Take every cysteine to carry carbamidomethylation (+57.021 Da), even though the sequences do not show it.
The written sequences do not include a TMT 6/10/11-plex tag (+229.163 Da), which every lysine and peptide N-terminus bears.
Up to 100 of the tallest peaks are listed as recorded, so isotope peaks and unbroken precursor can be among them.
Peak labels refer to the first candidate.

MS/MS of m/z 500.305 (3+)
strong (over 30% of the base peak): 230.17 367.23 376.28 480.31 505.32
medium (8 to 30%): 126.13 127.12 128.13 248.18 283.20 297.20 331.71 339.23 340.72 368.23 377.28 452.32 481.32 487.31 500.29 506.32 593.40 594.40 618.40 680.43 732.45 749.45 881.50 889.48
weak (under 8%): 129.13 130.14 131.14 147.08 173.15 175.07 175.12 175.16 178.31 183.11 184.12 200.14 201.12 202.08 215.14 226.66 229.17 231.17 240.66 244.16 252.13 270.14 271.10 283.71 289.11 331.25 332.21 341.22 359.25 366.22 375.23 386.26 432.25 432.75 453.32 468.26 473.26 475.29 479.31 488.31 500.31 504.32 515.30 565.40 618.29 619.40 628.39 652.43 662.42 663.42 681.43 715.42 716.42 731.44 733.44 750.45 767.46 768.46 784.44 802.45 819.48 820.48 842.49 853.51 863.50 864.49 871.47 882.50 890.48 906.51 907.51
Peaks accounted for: 376.28 = y1, 505.32 = y2, 618.40 = y3, 732.45 = y4, 819.48 = y5, 906.51 = y6, 367.23 = b1, 480.31 = b2, 240.66 = b2++, 593.40 = b3, 297.20 = b3++, 680.43 = b4, 340.72 = b4++, 767.46 = b5, 881.50 = b6, 359.25 = y1-NH3, 487.31 = y2-H2O, 244.16 = y2-H2O++, 715.42 = y4-NH3, 802.45 = y5-NH3, 889.48 = y6-NH3, 662.42 = b4-H2O, 331.71 = b4-H2O++, 749.45 = b5-H2O, 375.23 = b5-H2O++, 863.50 = b6-H2O, 432.25 = b6-H2O++, 339.23 = a1, 452.32 = a2, 565.40 = a3, 652.43 = a4, 853.51 = a6, 147.08 = internal SS-CO, 175.07 = internal SS, 183.11 = internal IS-H2O, 201.12 = internal IS, 202.08 = internal SN, 271.10 = internal SSN-H2O, 289.11 = internal SSN, 230.17 = tag ion, 126.13 = reporter, 127.12 = reporter, 128.13 = reporter, 129.13 = reporter, 130.14 = reporter, 131.14 = reporter, 231.17 = tag ion 13C, 332.21 = b4-H2O++ 13C, 341.22 = b4++ 13C, 368.23 = b1 13C, 377.28 = y1 13C, 432.75 = b6-H2O++ 13C, 453.32 = a2 13C, 481.32 = b2 13C, 488.31 = y2-H2O 13C, 506.32 = y2 13C, 594.40 = b3 13C, 619.40 = y3 13C, 663.42 = b4-H2O 13C, 681.43 = b4 13C, 716.42 = y4-NH3 13C, 733.44 = y4 13C, 750.45 = b5-H2O 13C, 768.46 = b5 13C, 820.48 = y5 13C, 864.49 = b6-H2O 13C, 882.50 = b6 13C, 890.48 = y6-NH3 13C, 907.51 = y6 13C
Likeliest peptide: HIISSNLEK
Confidence: 99%
Elemental formula: C61[13C]8H117N15[15N]2O19
Monoisotopic mass: 1497.8921 Da
Share of listed intensity explained: 87%
Bonds covered: 8 of 8
Taxon: Mus musculus
Observed mass: 1497.893 Da
Cleavage: one end was not made by the enzyme

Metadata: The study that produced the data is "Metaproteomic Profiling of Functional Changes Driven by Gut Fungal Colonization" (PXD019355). organism=Mus musculus. The enzyme used for digestion was trypsin. The spectra come from Orbitrap Fusion Lumos, and fragmentation was by HCD.